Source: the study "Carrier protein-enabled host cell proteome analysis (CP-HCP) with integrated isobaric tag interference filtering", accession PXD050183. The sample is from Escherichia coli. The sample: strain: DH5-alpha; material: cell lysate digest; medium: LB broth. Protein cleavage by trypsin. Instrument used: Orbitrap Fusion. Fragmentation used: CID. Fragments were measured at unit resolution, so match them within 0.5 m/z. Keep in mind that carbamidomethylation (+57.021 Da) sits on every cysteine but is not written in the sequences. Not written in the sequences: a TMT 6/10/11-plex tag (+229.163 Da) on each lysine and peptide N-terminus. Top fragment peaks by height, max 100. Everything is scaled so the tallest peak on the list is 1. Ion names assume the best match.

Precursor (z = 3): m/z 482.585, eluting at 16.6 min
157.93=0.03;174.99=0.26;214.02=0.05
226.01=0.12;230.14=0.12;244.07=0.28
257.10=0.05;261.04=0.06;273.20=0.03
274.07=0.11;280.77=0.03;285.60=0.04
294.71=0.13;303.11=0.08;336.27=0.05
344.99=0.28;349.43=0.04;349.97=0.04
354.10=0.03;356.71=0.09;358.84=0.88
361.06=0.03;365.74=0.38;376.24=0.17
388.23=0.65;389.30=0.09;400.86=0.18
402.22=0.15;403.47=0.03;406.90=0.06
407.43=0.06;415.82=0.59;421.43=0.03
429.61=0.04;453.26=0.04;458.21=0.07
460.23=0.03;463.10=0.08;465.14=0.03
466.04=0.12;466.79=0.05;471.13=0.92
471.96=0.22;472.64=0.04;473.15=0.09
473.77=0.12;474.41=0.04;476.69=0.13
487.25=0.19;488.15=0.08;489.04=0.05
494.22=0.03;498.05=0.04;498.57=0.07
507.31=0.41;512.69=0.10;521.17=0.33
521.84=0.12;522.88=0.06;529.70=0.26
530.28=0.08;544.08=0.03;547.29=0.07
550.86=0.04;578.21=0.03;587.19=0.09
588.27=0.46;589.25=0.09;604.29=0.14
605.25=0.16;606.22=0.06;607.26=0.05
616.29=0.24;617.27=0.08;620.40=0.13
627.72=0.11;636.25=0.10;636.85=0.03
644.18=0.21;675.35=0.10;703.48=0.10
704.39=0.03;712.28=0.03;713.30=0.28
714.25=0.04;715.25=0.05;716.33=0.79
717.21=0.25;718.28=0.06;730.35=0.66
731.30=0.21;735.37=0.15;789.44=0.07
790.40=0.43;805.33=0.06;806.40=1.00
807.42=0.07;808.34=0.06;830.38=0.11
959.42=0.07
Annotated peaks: 174.99: y1; 257.10: y2-NH3; 274.07: y2; 358.84: b4(2+); 365.74: y6(2+); 388.23: y3; 389.30: y3 M+1; 402.22: b2; 415.82: b5(2+); 471.13: b6-H2O(2+); 476.69: precursor-H2O(3+); 487.25: y4; 488.15: y4 M+1; 529.70: b7(2+); 588.27: b3; 589.25: b3 M+1; 616.29: y5; 617.27: y5 M+1; 636.25: b9(2+); 713.30: y6-NH3; 714.25: y6-NH3 M+1; 716.33: b4; 717.21: b4 M+1; 730.35: y6; 731.30: y6 M+1; 830.38: b5; 959.42: b6
Putative peptide: GDWQNEVNVR
Match probability: 99%
Modified residues: only the fixed ones
Theoretical neutral mass: 1444.7262 Da
Explained intensity: 51%
Backbone bonds with an ion: 8 of 9
Precursor neutral mass: 1444.733 Da
Order not fixed by the main ion series: G1-D2